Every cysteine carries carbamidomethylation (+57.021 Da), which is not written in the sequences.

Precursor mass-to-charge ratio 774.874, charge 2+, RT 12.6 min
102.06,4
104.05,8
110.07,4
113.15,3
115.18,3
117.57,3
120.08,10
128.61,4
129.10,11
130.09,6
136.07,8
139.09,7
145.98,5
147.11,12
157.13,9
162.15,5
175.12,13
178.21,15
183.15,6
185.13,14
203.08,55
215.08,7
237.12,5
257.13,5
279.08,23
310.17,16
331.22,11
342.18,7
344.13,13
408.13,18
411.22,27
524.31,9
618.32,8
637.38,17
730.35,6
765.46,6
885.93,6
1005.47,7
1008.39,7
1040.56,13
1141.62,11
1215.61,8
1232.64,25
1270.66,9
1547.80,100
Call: M(ox)METFQQLITYK - uncertain or MM(ox)ETFQQLITYK - outside chance
The fragments leave the site open.
Measured neutral mass: 1547.733 Da
Annotation (top candidate): 147.11 y1, 310.17 y2, 411.22 y3, 524.31 y4, 637.38 y5, 765.46 y6, 1040.56 y8, 1141.62 y9, 1270.66 y10, 279.08 b2, 408.13 b3, 129.10 y1-H2O, 130.09 y1-NH3, 215.08 b2-CH4SO, 344.13 b3-CH4SO, 102.06 imm(E), 104.05 imm(M), 120.08 imm(F), 136.07 imm(Y)

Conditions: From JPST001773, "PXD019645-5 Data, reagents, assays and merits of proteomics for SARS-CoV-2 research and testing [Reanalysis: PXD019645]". Digestion was done with trypsin. For these measurements the instrument was Orbitrap Fusion Lumos.